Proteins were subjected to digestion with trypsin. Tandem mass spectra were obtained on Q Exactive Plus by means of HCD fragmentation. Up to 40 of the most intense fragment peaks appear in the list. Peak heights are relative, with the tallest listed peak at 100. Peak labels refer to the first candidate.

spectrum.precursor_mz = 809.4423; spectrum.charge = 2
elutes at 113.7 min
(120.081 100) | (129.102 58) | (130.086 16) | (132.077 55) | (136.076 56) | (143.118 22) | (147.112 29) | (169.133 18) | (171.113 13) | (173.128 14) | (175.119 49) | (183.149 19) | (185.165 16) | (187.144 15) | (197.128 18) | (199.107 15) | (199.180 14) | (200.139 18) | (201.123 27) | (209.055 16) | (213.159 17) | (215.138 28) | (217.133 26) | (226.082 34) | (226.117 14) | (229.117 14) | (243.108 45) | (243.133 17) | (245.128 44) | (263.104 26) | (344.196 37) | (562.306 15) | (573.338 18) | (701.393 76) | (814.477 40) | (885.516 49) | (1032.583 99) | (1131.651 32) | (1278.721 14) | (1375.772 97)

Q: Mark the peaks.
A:
ion	m/z
Imm-F	120.081
y_10	1032.583
y_13	1375.772
y_7	701.393
y_9	885.516
y_1	175.119
b_2	243.108
int. PF	245.128
y_8	814.477
int. PFV	344.196
b_2-NH3	226.082
y_11	1131.651
int. EV-CO	201.123
int. PF-CO	217.133
int. LG-CO	143.118
y_5	573.338
int. VI	213.159
int. VI-CO	185.165
int. EV	229.117
y_12	1278.721
int. QP	226.117
int. LG	171.113

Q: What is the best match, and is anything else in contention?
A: {"NQPFVFALGAGEVIR": "99%"}

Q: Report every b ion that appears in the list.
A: b2.

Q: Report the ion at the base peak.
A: m/z 120.081, ion Imm-F, the immonium ion of phenylalanine.

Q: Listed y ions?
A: y1, y5, y7, y8, y9, y10, y11, y12 and y13.

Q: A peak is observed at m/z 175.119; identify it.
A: m/z 175.119: y_1, the last residue (R), charge 1+.